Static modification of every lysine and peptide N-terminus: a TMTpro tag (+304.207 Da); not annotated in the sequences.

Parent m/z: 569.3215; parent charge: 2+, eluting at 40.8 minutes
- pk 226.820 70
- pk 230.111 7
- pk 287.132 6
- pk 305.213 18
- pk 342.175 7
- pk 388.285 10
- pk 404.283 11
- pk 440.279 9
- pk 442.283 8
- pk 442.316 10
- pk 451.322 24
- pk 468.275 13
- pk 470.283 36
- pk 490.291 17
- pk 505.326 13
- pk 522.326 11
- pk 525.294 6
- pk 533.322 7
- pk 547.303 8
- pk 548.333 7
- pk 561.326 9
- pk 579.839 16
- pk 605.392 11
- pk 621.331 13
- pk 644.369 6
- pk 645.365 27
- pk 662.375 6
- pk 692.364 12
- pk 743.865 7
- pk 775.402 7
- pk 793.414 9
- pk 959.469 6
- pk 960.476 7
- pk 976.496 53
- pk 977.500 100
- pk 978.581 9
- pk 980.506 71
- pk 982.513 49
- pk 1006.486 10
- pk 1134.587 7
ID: GQMATIGR 0.60 or other 0.40
Precursor neutral mass: 1136.628 Da
Peak labels:
305.213  tag ion
490.291  b2
621.331  b3
692.364  b4
793.414  b5
775.402  b5-18

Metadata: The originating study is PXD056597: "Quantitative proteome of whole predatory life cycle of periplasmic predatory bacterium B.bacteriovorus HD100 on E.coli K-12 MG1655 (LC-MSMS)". Sample from Bdellovibrio bacteriovorus HD100. Experimental condition: strain: HD100 and K-12 MG1655; material: cell pellet; genotype: wild type; medium: Ca/HEPES buffer. Proteins were digested with trypsin. Measurements were performed with Orbitrap Fusion Lumos as the instrument.